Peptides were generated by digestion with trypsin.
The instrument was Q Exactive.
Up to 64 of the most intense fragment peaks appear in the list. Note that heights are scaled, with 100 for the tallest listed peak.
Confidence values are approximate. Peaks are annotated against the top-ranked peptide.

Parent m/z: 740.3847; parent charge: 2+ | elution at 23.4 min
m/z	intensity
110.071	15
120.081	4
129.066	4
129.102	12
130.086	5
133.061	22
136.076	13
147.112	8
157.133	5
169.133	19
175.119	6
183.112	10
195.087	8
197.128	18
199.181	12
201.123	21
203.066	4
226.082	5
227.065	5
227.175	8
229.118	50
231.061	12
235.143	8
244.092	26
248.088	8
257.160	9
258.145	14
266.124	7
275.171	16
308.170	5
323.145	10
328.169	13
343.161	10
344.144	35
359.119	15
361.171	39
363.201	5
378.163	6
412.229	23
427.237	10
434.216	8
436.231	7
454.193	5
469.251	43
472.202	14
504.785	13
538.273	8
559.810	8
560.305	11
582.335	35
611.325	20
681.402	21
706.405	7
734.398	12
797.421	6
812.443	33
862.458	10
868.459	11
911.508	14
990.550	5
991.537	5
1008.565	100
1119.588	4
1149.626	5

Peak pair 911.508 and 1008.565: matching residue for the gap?
Between the peaks lies a gap of 97.057, matching proline (P), for which the residue mass is 97.053.

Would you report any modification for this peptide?
None to report.

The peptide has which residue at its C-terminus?
Lysine, K.

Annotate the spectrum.
110.071 immonium H, 129.102 y1-H2O, 130.086 y1-NH3, 147.112 y1, 169.133 internal-PV-CO, 195.087 internal-GH, 197.128 internal-PV, 201.123 a2, 203.066 internal-DD-CO, 229.118 b2, 231.061 internal-DD, 244.092 internal-DQ, 257.160 y2-H2O, 258.145 y2-NH3, 266.124 internal-HQ, 275.171 y2, 308.170 internal-IGH, 323.145 internal-GHQ, 328.169 internal-PVM, 344.144 b3, 359.119 internal-DDQ, 412.229 y3, 427.237 internal-PVMV, 436.231 internal-IGHQ, 454.193 b4-H2O, 469.251 y4, 472.202 b4, 504.785 y9++, 560.305 y10-NH3++, 582.335 y5, 681.402 y6, 812.443 y7, 911.508 y8, 991.537 y9-NH3, 1008.565 y9, 1119.588 y10-NH3

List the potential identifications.
LDDQPVMVIGHQK, probability 0.99

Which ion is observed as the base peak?
m/z 1008.565 is due to y9, that is, the last 9 residues (PVMVIGHQK), charge 1+.